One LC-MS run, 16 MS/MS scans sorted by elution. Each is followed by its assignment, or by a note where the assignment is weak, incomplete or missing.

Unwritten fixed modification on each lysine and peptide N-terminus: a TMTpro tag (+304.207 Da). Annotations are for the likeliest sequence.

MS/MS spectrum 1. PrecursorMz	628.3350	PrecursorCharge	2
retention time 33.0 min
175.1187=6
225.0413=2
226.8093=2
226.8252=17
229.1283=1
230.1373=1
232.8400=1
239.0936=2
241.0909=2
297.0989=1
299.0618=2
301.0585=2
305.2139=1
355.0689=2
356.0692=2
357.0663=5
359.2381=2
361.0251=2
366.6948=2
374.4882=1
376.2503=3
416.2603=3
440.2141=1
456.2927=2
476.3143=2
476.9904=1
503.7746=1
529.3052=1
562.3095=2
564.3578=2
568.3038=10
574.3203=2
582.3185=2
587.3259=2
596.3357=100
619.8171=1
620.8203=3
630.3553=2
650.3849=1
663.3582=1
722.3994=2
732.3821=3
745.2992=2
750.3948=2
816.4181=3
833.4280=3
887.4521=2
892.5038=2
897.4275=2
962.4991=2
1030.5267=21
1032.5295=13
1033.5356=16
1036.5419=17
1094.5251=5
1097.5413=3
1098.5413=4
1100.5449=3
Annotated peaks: 175.12 [y1 +R], 359.24 [y3 +IA], 376.25 [b1 +A], 562.31 [b3 +GQ(deam)], 663.36 [b4 +T], 750.39 [b5 +S], 897.43 [b6 +M(ox)], 229.13 [y2-NH3], 529.31 [y5-CH4SO], 630.36 [y6-CH4SO], 816.42 [y8-CH4SO], 732.38 [b5-H2O], 833.43 [b6-CH4SO], 722.40 [a5], 596.34 [precursor-CH4SO++], 619.82 [precursor-NH3++], 305.21 [whole tag]
Top hit: AGQ(deam)TSM(ox)IAR
Match confidence: 80%

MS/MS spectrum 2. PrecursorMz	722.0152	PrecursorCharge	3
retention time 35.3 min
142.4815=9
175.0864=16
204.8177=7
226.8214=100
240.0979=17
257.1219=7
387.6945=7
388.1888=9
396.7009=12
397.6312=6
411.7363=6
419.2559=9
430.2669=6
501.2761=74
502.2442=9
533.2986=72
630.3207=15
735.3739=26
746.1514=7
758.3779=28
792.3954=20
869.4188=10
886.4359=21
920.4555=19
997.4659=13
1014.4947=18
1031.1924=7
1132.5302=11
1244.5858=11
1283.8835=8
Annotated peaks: 501.28 [y5], 630.32 [y6 +E], 758.38 [y7 +Q], 886.44 [y8 +Q], 1014.49 [y9 +Q], 1244.59 [y11 +TE], 419.26 [b1 +N], 533.30 [b2 +N], 735.37 [b3 +W(ox)], 792.40 [b4 +G], 920.46 [b5 +Q], 997.47 [y9-NH3], 1132.53 [b7-H2O], 257.12 [internal QQ]
Top hit: NNW(ox)GQTEQQQEPSAAR
Match confidence: 90%

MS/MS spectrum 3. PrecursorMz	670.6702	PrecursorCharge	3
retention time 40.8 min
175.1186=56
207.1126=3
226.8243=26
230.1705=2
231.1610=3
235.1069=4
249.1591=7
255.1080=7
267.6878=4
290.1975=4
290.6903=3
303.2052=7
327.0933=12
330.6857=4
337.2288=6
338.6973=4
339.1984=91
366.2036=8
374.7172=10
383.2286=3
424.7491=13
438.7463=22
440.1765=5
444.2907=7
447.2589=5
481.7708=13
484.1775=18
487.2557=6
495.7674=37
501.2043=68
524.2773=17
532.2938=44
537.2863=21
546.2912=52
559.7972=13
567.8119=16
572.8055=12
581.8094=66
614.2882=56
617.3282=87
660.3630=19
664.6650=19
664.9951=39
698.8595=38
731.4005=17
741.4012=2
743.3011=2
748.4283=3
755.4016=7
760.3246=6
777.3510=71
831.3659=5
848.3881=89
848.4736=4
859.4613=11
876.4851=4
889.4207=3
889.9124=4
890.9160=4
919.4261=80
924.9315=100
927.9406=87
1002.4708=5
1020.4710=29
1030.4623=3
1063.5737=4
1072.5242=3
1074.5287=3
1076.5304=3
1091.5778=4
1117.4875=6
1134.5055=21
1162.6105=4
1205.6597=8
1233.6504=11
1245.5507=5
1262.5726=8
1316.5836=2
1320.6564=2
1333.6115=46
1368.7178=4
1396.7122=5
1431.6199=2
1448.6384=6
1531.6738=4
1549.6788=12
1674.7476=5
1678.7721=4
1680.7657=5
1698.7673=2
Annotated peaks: 175.12 [y1 +R], 501.20 [y5], 614.29 [y6 +I], 777.35 [y7 +Y], 848.39 [y8 +A], 919.43 [y9 +A], 1020.47 [y10 +T], 1134.51 [y11 +N], 1262.57 [y12 +Q], 1333.61 [y13 +A], 1448.64 [y14 +D], 1549.68 [y15 +T], 231.16 [b1++ +R], 339.20 [b3++ +TD], 748.43 [b4 +A], 374.72 [b4++], 876.49 [b5 +Q], 438.75 [b5++], 495.77 [b6++ +N], 1091.58 [b7 +T], 546.29 [b7++], 1162.61 [b8 +A], 581.81 [b8++], 1233.65 [b9 +A], 617.33 [b9++], 1396.71 [b10 +Y], 698.86 [b10++], 755.40 [b11++ +I], 484.18 [y5-NH3], 760.32 [y7-NH3], 831.37 [y8-NH3], 1002.47 [y10-H2O], 1117.49 [y11-NH3], 1245.55 [y12-NH3], 1316.58 [y13-NH3], 1431.62 [y14-NH3], 1531.67 [y15-H2O], 660.36 [b3-NH3], 330.69 [b3-NH3++], 731.40 [b4-NH3], 366.20 [b4-NH3++], 859.46 [b5-NH3], 487.26 [b6-NH3++], 537.29 [b7-H2O++], 572.81 [b8-H2O++], 1063.57 [a7], 1205.66 [a9], 1368.72 [a10], 664.67 [precursor-H2O+++], 665.00 [precursor-NH3+++], 207.11 [internal AY-CO], 235.11 [internal AY], 327.09 [internal GN(-nh3)GD]
Top hit: RTDAQNTAAYIGN(-nh3)GDR
Match confidence: 70%

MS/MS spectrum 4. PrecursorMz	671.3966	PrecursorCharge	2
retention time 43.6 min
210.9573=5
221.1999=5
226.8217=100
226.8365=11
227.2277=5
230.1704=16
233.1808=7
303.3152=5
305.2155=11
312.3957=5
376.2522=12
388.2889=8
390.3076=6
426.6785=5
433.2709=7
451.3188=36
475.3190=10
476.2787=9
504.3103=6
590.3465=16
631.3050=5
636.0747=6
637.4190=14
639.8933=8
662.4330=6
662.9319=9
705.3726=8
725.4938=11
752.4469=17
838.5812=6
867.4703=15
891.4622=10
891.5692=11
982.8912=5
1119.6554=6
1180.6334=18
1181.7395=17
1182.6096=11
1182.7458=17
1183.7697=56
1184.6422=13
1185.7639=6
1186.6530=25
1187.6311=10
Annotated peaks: 451.32 [y1 +K], 637.42 [y3 +SV], 752.45 [y4 +D], 867.47 [y5 +N(deam)], 376.25 [b1 +A], 475.32 [b2 +V], 590.35 [b3 +N(deam)], 705.37 [b4 +D], 305.22 [whole tag]
Top hit: AVN(deam)DSVK
Match confidence: 99%

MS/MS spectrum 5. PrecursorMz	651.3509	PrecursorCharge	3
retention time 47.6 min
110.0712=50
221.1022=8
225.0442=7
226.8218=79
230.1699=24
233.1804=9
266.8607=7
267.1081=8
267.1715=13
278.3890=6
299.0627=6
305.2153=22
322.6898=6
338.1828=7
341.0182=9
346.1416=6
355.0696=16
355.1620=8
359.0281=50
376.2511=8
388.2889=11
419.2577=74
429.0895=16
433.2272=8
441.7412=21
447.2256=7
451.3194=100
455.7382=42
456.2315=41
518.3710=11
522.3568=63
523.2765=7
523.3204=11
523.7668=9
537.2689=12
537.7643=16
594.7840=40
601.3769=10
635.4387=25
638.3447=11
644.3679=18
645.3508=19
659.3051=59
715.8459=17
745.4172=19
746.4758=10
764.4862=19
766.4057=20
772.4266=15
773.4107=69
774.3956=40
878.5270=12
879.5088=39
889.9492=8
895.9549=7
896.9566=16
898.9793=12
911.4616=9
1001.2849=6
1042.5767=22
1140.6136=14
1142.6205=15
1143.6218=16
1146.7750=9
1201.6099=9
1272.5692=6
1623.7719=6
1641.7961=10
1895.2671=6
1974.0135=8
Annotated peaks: 451.32 [y1 +K], 522.36 [y2 +A], 635.44 [y3 +L], 764.49 [y4 +E], 879.51 [y5 +N(deam)], 1042.58 [y6 +Y], 419.26 [b1 +N], 644.37 [b3 +PQ], 773.41 [b4 +E], 455.74 [b5++ +H], 537.27 [b6++ +Y], 594.78 [b7++ +N(deam)], 659.31 [b8++ +E], 715.85 [b9++ +L], 746.48 [y4-H2O], 447.23 [b5-NH3++], 745.42 [a4], 645.35 [precursor-H2O+++], 267.11 [internal EH], 355.16 [internal PQE], 110.07 [immonium H], 305.22 [whole tag]
Top hit: NPQEHYN(deam)ELAK
Match confidence: 98%

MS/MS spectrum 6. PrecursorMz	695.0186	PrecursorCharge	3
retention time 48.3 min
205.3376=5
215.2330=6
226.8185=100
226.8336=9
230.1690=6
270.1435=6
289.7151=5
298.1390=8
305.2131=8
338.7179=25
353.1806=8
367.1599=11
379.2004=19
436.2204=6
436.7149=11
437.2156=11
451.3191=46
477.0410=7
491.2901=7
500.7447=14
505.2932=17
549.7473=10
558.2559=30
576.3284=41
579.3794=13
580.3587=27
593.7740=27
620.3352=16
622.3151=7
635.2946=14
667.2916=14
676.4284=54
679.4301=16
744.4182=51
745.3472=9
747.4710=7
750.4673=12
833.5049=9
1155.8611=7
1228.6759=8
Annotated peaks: 451.32 [y1 +K], 580.36 [y2 +E], 679.43 [y3 +V], 750.47 [y4 +A], 491.29 [b1 +W], 620.34 [b2 +E], 379.20 [b3++ +H], 436.71 [b4++ +N(deam)], 500.74 [b5++ +Q], 558.26 [b6++ +D], 593.77 [b7++ +A], 667.29 [b8++ +M(ox)], 833.50 [y5-CH4SO], 549.75 [b6-NH3++], 305.21 [whole tag], 437.22 [b4++ iso1]
Top hit: WEHN(deam)QDAM(ox)AVEK
Match confidence: 65%
Alternative assignments: WEHNQ(deam)DAM(ox)AVEK (30%)

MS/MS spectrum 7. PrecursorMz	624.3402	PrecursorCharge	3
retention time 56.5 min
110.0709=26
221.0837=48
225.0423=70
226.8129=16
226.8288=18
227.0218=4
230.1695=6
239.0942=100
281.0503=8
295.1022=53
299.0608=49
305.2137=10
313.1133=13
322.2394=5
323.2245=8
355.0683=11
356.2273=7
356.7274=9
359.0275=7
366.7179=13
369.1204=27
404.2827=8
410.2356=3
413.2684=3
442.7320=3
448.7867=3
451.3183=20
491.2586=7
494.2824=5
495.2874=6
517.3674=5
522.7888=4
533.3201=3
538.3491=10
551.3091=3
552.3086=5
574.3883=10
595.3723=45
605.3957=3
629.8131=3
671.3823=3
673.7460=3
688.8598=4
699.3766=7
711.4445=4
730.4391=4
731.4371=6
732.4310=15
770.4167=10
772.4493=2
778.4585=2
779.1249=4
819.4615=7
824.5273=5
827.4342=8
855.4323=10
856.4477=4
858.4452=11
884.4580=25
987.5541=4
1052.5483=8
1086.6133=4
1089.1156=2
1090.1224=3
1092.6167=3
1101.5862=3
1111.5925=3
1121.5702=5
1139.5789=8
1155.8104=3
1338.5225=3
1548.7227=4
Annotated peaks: 451.32 [y1 +K], 538.35 [y2 +S], 595.37 [y3 +G], 732.43 [y4 +H], 366.72 [y4++], 819.46 [y5 +S], 410.24 [y5++], 987.55 [y7 +PA], 494.28 [y7++], 522.79 [y8++ +G], 1101.59 [y9 +G], 551.31 [y9++], 688.86 [y12++ +GFA], 495.29 [b1 +W(kyn)], 552.31 [b2 +G], 699.38 [b3 +F], 770.42 [b4 +A], 827.43 [b5 +G], 884.46 [b6 +G], 1052.55 [b8 +PA], 1139.58 [b9 +S], 1121.57 [b9-H2O], 629.81 [b10-H2O++], 671.38 [a3], 110.07 [immonium H], 305.21 [whole tag]
Top hit: W(kyn)GFAGGPASHGSK
Match confidence: 90%

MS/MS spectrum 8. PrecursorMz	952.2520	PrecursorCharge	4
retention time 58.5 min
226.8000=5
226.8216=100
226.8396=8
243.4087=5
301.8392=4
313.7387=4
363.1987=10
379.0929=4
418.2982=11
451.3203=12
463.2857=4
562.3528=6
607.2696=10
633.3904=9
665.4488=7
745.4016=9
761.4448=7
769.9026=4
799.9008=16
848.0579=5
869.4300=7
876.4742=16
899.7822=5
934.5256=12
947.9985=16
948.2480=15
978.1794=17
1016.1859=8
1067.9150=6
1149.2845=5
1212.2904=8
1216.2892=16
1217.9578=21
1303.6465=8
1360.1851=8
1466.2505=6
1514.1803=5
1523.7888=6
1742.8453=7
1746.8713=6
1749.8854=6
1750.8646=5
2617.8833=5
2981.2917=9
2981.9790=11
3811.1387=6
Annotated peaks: 363.20 [y3 +STR], 607.27 [y5 +ED], 799.90 [y12++], 463.29 [b2 +AS], 562.35 [b3 +V], 633.39 [b4 +A], 761.44 [b5 +Q], 876.47 [b6 +N(deam)], 948.00 [precursor-NH3++++], 948.25 [precursor-NH3++++ iso1]
Top hit: ASVAQN(deam)VILNETKDDATGNKTDEDSTR
Match confidence: 50%
Alternative assignments: ASVAQNVILN(deam)ETKDDATGNKTDEDSTR (35%)

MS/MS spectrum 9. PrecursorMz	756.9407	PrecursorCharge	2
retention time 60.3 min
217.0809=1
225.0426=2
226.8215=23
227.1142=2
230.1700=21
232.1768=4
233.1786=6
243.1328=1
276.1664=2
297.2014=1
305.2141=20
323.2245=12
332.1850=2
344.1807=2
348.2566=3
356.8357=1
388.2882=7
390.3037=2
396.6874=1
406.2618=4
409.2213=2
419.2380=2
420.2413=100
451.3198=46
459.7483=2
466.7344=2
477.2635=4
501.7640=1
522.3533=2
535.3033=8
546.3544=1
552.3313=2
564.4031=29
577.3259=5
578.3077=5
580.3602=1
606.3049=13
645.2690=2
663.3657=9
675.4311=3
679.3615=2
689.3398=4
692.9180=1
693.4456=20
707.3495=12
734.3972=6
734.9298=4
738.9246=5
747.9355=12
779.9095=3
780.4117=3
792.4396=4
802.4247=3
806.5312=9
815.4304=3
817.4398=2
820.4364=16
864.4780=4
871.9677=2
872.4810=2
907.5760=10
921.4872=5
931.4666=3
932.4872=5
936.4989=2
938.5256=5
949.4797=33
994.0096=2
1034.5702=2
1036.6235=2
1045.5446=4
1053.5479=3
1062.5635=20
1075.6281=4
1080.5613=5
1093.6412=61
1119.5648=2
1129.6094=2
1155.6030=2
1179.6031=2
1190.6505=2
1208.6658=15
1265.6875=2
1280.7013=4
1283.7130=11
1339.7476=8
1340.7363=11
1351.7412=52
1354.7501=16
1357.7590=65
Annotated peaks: 451.32 [y1 +K], 564.40 [y2 +L], 693.45 [y3 +E], 806.53 [y4 +L], 907.58 [y5 +T], 1036.62 [y6 +E], 1093.64 [y7 +G], 420.24 [b1 +N(deam)], 477.26 [b2 +G], 606.30 [b3 +E], 707.35 [b4 +T], 820.44 [b5 +L], 949.48 [b6 +E], 1062.56 [b7 +L], 675.43 [y3-H2O], 1075.63 [y7-H2O], 689.34 [b4-H2O], 802.42 [b5-H2O], 931.47 [b6-H2O], 1045.54 [b7-NH3], 578.31 [a3], 679.36 [a4], 792.44 [a5], 921.49 [a6], 1034.57 [a7], 747.94 [precursor-H2O++], 243.13 [internal LE], 344.18 [internal ETL], 305.21 [whole tag]
Top hit: N(deam)GETLELK
Match confidence: 99%

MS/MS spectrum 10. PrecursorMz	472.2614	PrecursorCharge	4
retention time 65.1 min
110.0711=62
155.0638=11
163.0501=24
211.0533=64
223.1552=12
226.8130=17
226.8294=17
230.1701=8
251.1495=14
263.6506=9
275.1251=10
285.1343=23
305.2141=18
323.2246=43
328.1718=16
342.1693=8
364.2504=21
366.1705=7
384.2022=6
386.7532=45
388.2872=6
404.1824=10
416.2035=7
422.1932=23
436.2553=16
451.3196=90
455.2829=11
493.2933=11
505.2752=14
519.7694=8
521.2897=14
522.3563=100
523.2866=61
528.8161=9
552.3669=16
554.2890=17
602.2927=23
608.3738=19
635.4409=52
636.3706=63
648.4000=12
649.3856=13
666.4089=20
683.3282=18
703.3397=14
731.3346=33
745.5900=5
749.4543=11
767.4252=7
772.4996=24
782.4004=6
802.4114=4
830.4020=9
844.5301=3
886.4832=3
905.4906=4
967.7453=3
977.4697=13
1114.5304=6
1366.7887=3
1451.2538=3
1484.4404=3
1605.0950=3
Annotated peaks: 451.32 [y1 +K], 522.36 [y2 +A], 635.44 [y3 +L], 772.50 [y4 +H], 386.75 [y4++], 455.28 [y5++ +H], 528.82 [y6++ +F], 436.26 [b1 +M], 731.33 [b4 +GSE(na)], 830.40 [b5 +V], 977.47 [b6 +F], 1114.53 [b7 +H], 703.34 [a4], 802.41 [a5], 384.20 [internal VFH], 422.19 [internal FHH], 110.07 [immonium H], 305.21 [whole tag]
Top hit: MGSEVFHHLAK + a sodium ion in place of a proton (+21.982 Da) (site open)
Match confidence: 80%
Alternative assignments: MSGEVFHHLAK and a sodium ion in place of a proton (+21.982 Da), position not fixed by the fragments (10%)

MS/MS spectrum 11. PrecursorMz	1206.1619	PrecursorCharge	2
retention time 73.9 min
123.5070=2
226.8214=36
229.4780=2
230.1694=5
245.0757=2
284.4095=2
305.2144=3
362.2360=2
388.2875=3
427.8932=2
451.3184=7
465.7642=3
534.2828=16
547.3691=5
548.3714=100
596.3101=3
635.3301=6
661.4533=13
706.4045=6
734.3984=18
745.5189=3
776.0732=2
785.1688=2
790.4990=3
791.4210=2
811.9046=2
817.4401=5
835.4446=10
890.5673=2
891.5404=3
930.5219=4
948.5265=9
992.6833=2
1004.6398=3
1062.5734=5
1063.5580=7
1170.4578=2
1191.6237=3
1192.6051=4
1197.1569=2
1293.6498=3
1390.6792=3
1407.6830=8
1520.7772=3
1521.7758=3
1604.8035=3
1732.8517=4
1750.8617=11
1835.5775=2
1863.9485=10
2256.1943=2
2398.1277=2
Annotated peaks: 451.32 [y1 +K], 548.37 [y2 +P], 661.45 [y3 +I], 790.50 [y4 +Q(deam)], 891.54 [y5 +T], 1004.64 [y6 +L], 362.24 [b1 +G], 534.28 [b3 +GD], 635.33 [b4 +T], 734.40 [b5 +V], 835.44 [b6 +T], 948.53 [b7 +L], 1062.57 [b8 +N], 1191.62 [b9 +E], 1407.68 [b11 +TD], 1520.78 [b12 +L], 1750.86 [b14 +TQ(deam)], 1863.95 [b15 +I], 817.44 [b6-H2O], 930.52 [b7-H2O], 1604.80 [b13-NH3], 1732.85 [b14-H2O], 706.40 [a5], 1197.16 [precursor-H2O++], 305.21 [whole tag], 1521.78 [b12 iso1]
Top hit: GGDTVTLNETDLTQ(deam)IPK
Match confidence: 98%

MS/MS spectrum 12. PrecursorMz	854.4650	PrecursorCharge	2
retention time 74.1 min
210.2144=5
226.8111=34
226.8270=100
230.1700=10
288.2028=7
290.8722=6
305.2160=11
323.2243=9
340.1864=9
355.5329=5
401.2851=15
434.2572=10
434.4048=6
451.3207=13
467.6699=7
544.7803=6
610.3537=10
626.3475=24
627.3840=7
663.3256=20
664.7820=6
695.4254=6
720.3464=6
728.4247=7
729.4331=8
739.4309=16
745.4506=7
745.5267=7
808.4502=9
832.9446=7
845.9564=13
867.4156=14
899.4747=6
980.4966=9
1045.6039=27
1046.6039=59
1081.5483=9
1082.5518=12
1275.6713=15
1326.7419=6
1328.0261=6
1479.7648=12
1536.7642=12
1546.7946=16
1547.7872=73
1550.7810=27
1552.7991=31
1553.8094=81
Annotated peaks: 288.20 [y2 +IR], 401.29 [y3 +I], 627.38 [y5 +PE], 728.42 [y6 +T], 1045.60 [y9 +GFI], 434.26 [b1 +E], 663.33 [b3 +NN(deam)], 720.35 [b4 +G], 867.42 [b5 +F], 980.50 [b6 +I], 1081.55 [b7 +T], 610.35 [y5-NH3], 845.96 [precursor-NH3++], 305.22 [whole tag], 1082.55 [b7 iso1]
Top hit: ENN(deam)GFITPEIIR
Match confidence: 95%

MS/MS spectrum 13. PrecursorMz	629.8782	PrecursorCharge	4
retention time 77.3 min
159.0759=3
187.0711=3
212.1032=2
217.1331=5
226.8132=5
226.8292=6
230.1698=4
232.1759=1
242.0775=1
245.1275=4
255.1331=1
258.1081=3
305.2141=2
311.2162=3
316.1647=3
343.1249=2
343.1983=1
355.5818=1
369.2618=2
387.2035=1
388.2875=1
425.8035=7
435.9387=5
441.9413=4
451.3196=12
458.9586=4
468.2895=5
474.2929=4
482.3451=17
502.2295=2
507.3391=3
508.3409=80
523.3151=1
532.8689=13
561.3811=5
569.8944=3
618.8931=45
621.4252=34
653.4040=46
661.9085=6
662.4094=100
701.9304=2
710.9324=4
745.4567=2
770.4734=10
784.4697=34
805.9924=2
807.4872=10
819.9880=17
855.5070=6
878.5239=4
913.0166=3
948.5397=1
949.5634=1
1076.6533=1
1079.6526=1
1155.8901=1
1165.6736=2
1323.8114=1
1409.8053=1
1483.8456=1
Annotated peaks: 451.32 [y1 +K], 508.34 [y2 +G], 621.43 [y3 +L], 311.22 [y3++], 807.49 [y5 +N(deam)A], 878.52 [y6 +A], 949.56 [y7 +A], 369.26 [b1++ +K], 425.80 [b2++ +L], 482.35 [b3++ +L], 532.87 [b4++ +T], 561.38 [b5++ +G], 618.89 [b6++ +D], 1323.81 [b7 +S], 662.41 [b7++], 710.93 [b8++ +P], 784.47 [b9++ +F], 819.99 [b10++ +A], 855.51 [b11++ +A], 913.02 [b12++ +N(deam)], 948.54 [b13++ +A], 653.40 [b7-H2O++], 701.93 [b8-H2O++], 159.08 [internal TG], 187.07 [internal AN(deam)], 217.13 [internal PF-CO], 245.13 [internal PF], 258.11 [internal AAN(deam)], 316.16 [internal PFA], 387.20 [internal PFAA], 502.23 [internal PFAAN(deam)], 305.21 [whole tag]
Top hit: KLLTGDSPFAAN(deam)ALGK
Match confidence: 98%

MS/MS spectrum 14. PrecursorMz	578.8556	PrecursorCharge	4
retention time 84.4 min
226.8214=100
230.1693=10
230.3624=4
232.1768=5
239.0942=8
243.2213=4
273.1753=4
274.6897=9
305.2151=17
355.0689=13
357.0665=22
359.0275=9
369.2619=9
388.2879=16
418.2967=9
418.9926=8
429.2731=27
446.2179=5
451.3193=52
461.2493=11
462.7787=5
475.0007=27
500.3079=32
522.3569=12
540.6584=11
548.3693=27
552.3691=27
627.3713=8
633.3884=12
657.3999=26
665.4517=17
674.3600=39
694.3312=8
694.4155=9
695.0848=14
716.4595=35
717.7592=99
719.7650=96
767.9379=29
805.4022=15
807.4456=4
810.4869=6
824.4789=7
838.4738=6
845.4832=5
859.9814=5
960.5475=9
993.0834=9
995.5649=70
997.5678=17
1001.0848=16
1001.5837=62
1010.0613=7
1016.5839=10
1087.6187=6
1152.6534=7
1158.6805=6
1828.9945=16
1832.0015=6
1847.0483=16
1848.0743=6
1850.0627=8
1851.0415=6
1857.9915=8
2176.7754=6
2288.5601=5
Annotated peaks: 451.32 [y1 +K], 552.37 [y2 +T], 665.45 [y3 +I], 1087.62 [y7], 657.40 [y9++ +IL], 369.26 [b1++ +K], 500.31 [b3++ +FD], 767.94 [b8++], 824.48 [b9++ +I], 305.22 [whole tag]
Top hit: KFDILTEGIITK + a sodium ion in place of a proton (+21.982 Da) (site open)
Match confidence: 90%

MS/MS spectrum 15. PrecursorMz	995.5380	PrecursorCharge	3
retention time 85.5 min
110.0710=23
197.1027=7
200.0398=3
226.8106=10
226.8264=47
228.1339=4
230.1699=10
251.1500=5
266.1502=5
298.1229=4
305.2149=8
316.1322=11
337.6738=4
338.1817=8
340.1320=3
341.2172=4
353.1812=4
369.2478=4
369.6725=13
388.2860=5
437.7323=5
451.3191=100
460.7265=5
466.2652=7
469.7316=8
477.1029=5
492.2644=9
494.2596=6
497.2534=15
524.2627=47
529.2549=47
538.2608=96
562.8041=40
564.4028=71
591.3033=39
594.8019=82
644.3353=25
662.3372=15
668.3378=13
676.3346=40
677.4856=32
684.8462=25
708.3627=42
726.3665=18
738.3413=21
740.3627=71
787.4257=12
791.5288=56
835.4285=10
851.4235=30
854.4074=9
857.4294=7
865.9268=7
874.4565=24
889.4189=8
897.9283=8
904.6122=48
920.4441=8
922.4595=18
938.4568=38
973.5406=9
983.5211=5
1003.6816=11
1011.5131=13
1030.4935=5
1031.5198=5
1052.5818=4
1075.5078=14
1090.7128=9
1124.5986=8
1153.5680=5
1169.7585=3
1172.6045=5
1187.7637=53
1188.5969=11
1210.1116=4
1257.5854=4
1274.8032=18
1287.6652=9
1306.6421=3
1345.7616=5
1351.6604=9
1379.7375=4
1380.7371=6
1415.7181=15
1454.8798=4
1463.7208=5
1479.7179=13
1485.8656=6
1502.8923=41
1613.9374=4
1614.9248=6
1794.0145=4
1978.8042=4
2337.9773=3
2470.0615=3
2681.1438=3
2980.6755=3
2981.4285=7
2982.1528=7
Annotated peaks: 451.32 [y1 +K], 564.40 [y2 +I], 677.49 [y3 +L], 791.53 [y4 +N], 904.61 [y5 +L], 1003.68 [y6 +V], 1090.71 [y7 +S], 1187.76 [y8 +P], 1274.80 [y9 +S], 1502.89 [y11 +PM], 1794.01 [y13 +YQ], 591.30 [b3 +GND], 738.34 [b4 +M(ox)], 851.42 [b5 +I], 938.46 [b6 +S], 1075.51 [b7 +H], 538.26 [b7++], 1188.60 [b8 +L], 594.80 [b8++], 1351.66 [b9 +Y], 676.33 [b9++], 1479.72 [b10 +Q], 740.36 [b10++], 854.41 [b12++ +PM], 897.93 [b13++ +S], 1169.76 [y8-H2O], 1485.87 [y11-NH3], 787.43 [b5-CH4SO], 874.46 [b6-CH4SO], 920.44 [b6-H2O], 1011.51 [b7-CH4SO], 529.25 [b7-H2O++], 1124.60 [b8-CH4SO], 1287.67 [b9-CH4SO], 1415.72 [b10-CH4SO], 889.42 [b13-NH3++], 1030.49 [b16-H2O++], 228.13 [internal LN], 251.15 [internal HL], 298.12 [internal PMS-H2O], 316.13 [internal PMS], 338.18 [internal ISH], 341.22 [internal LNL], 110.07 [immonium H], 305.21 [whole tag]
Top hit: GNDM(ox)ISHLYQPMSPSVLNLIK via the M+3 peak
Match confidence: 90%

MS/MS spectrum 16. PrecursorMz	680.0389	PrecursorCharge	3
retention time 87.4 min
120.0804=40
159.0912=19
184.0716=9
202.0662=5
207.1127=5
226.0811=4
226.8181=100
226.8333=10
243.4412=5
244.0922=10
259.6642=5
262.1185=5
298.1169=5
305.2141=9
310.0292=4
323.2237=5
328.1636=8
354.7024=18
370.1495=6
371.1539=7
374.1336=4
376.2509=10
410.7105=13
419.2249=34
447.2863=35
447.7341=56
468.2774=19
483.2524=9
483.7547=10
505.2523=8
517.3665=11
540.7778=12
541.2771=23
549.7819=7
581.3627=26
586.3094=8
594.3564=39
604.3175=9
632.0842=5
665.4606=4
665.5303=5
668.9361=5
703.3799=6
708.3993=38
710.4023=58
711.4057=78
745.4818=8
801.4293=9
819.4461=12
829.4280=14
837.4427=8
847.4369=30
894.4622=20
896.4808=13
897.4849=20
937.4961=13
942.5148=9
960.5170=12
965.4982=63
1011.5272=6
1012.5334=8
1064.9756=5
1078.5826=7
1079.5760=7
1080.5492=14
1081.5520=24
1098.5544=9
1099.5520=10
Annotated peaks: 505.25 [y4], 604.32 [y5 +V], 703.38 [y6 +V], 847.44 [y8 +GS], 960.52 [y9 +L], 376.25 [b1 +A], 447.29 [b2 +A], 594.36 [b3 +F], 708.40 [b4 +N], 837.44 [b5 +E], 894.46 [b6 +G], 965.50 [b7 +A], 1078.58 [b8 +I], 586.31 [y5-H2O], 829.43 [y8-H2O], 942.51 [y9-H2O], 120.08 [immonium F], 305.21 [whole tag]
Top hit: AAFNEGAILGSVVNFS(-h2o)R
Match confidence: 85%

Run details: Digestion of the proteins employed trypsin. Instrument | Orbitrap Fusion Lumos.